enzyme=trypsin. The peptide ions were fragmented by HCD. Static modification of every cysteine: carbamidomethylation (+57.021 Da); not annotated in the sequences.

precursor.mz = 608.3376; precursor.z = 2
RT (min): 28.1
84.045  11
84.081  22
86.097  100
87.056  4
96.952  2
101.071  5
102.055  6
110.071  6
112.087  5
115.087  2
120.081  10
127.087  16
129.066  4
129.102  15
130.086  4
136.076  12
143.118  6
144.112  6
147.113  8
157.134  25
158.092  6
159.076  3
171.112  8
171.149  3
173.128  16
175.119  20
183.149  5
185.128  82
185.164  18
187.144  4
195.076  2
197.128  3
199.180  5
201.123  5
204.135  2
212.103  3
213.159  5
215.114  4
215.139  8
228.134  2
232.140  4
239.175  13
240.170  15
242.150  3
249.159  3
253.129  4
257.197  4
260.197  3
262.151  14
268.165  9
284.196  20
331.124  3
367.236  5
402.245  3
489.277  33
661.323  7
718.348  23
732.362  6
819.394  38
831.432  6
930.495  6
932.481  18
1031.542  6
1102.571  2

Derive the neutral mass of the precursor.
In daltons, 1214.661, from (m/z − 1.00728) × 2.

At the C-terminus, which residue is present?
R (arginine).

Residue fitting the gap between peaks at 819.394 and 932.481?
The gap is 113.087, which matches leucine or isoleucine (L/I), residue mass 113.084.

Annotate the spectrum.
86.097 imm(L/I) | 112.087 imm(R-NH3) | 143.118 int(AV-CO) | 157.134 a2 | 158.092 y1-NH3 | 159.076 int(TG) | 171.112 int(AV) | 175.119 y1 | 185.128 b2 | 185.164 int(VI-CO) | 187.144 int(IT-CO) | 197.128 int(IT-H2O) | 213.159 int(VI) | 215.114 y2-NH3 | 215.139 int(IT) | 228.134 int(GIG) | 232.140 y2 | 284.196 b3 | 331.124 int(TGGD) | 402.245 y4 | 489.277 y5 | 661.323 y7 | 718.348 y8 | 819.394 y9 | 932.481 y10 | 1031.542 y11

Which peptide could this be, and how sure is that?
- IAVITGGDSGIGR 0.99

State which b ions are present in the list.
b2 and b3.

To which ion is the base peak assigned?
The identity of the m/z 86.097 peak is imm(L/I): the immonium ion of leucine or isoleucine.